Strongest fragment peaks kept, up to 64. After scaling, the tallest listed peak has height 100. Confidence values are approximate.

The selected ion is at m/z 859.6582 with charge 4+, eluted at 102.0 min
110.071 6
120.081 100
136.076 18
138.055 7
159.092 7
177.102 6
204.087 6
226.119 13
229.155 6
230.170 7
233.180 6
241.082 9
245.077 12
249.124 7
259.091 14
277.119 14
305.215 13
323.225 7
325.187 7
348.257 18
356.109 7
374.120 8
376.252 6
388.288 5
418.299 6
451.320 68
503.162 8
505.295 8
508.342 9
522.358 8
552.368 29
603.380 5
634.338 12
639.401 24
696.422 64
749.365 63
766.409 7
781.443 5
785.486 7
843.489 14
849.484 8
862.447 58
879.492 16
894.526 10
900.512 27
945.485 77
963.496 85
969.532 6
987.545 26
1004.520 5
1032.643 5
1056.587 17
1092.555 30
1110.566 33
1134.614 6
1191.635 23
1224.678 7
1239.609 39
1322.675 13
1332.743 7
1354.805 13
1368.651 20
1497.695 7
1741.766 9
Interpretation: [+304.2071]-AEEDLTFEEEDEMAAVMGFSGFGSTK[+304.2071] (confidence 99%)
Mods: a TMTpro tag on the N-terminus and a TMTpro tag on K26; Elemental formula: C137[13C]14H229N29[15N]4O53S2; Theoretical neutral mass: 3434.6031 Da; Precursor mass error: +0.2 ppm; Cleavages seen: 21 of 25
Assigned peaks: 120.08 immonium F, 241.08 internal-EE-H2O, 245.08 internal-ED, 249.12 internal-TF, 259.09 internal-EE, 277.12 internal-FE, 305.22 tag ion, 348.26 a1, 356.11 internal-EED-H2O, 374.12 internal-EED, 376.25 b1, 451.32 y1, 503.16 internal-EEED, 505.30 b2, 552.37 y2, 634.34 b3, 639.40 y3, 696.42 y4, 749.37 b4, 843.49 y5, 862.45 b5, 900.51 y6, 945.49 b6-H2O, 963.50 b6, 969.53 y7-H2O, 987.55 y7, 1092.56 b7-H2O, 1110.57 b7, 1134.61 y8, 1191.64 y9, 1239.61 b8, 1322.68 y10, 1368.65 b9, 1497.70 b10, 1741.77 b12

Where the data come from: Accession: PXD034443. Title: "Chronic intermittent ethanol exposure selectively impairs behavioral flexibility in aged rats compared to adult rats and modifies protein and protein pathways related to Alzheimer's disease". Sampled organism(s): Rattus norvegicus. Digestion of the proteins employed trypsin. Instrument | Q Exactive HF.